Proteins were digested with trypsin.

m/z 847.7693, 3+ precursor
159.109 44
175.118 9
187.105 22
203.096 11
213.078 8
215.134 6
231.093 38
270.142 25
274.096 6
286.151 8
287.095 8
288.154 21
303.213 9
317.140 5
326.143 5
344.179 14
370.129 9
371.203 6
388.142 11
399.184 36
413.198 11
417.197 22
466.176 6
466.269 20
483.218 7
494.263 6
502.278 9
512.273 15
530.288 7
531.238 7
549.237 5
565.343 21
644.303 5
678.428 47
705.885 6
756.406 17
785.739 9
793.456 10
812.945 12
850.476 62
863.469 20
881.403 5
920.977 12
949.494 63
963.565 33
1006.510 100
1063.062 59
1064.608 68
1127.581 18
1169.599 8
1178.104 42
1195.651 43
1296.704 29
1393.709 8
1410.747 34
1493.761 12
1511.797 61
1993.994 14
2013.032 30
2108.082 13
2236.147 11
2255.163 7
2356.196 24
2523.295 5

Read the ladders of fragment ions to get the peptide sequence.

The precursor has m/z 847.7693 and charge 3+, which gives a neutral mass of 2540.286 Da.

y ions, from the C-terminus, starting at water plus a proton (19.018):
y1 175.118: +156.100 = R
y2 303.213: +128.095 = K
y3 466.269: +163.056 = Y
y4 565.343: +99.074 = V
y5 678.428: +113.085 = L/I
y6 793.456: +115.028 = D
y7 850.476: +57.020 = G
y8 963.565: +113.089 = L/I
y9 1064.608: +101.043 = T
y10 1195.651: +131.043 = M
y11 1296.704: +101.053 = T
y12 1410.747: +114.043 = N
y13 1511.797: +101.050 = T
End of the y ladder to MH+: 1029.50 = a stretch of undetermined residues

b ladder, read from the N-terminal end, beginning with a proton (1.007):
b? 187.105: +186.098 = a gap consistent with W, or S + V
b? 288.154: +101.049 = T
b? 417.197: +129.043 = E
b? 530.288: +113.091 = L/I

Across the two ladders, b 530.288 to the complement of y 1511.797: 500.22 = a stretch of undetermined residues

What the steps support is [186.098]TEL[500.22]TNTMTLGDLVYKR; they leave the rest open. L stands for leucine or isoleucine, which have the same mass.

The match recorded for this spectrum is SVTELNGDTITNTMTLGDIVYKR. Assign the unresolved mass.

186.098 = SV (calculated 186.100)
500.22 = NGDTI (calculated 500.223)
Its calculated mass is 2540.279 Da, and the precursor gives 2540.286.

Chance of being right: 99%
Peaks accounted for: y1 175.12, y2 303.21, y3 466.27, y4 565.34, y5 678.43, y6 793.46, y7 850.48, y8 963.57, y9 1064.61, y10 1195.65, y11 1296.70, y12 1410.75, y12^2 705.89, y13 1511.80, y13^2 756.41, y14^2 812.95, y15^2 863.47, y16^2 920.98, y17^2 949.49, y18^2 1006.51, y19^2 1063.06, y20^2 1127.58, y21^2 1178.10, y21^3 785.74, b2 187.11, b3 288.15, b4 417.20, b5 530.29, y12-NH3 1393.71, y13-H2O 1493.76, y18-H2O 1993.99, y19-NH3 2108.08, y20-H2O 2236.15, y21-NH3^2 1169.60, b3-H2O 270.14, b4-H2O 399.18, b5-H2O 512.27, a2 159.11, int NGD 287.10, int TNT 317.14, int TEL 344.18, int NGDT 388.14